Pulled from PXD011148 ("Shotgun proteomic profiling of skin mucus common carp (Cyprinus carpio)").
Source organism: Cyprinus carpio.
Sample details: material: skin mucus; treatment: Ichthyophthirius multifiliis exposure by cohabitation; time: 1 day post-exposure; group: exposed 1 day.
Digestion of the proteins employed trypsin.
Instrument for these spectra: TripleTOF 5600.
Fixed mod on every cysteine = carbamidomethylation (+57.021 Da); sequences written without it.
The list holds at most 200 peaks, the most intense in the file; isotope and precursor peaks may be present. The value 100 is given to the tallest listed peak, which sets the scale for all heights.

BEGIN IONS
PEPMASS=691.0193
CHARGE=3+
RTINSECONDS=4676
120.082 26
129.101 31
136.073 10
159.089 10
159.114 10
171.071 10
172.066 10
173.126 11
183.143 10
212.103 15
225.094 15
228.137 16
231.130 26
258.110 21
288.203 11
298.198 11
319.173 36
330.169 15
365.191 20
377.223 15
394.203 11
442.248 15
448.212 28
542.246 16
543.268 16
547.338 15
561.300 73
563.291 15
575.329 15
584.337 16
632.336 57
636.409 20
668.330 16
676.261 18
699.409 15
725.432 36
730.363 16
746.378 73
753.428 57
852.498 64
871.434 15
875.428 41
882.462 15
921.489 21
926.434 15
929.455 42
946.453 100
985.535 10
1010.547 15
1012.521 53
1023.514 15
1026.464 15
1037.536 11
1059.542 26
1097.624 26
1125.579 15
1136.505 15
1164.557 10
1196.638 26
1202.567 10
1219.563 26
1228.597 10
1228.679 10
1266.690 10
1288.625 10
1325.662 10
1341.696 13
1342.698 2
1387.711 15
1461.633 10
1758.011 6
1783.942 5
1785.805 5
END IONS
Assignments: 319.173 is y3, 330.169 is b3, 377.223 is b7 2+, 448.212 is y4, 561.300 is y5, 632.336 is y6, 725.432 is a7, 746.378 is y7, 753.428 is b7, 852.498 is b8, 875.428 is y8, 946.453 is y9, 1012.521 is b9, 1059.542 is y10, 1196.638 is b11, 1202.567 is y11-NH3, 1219.563 is y11, 1325.662 is b12
Sequence: TDLRGPIVCIAENALESGR
Probability: 90%
Modifications: only the fixed ones; Elemental formula: C86H147N27O30S; Mass error: -8.1 ppm; Intensity explained: 48%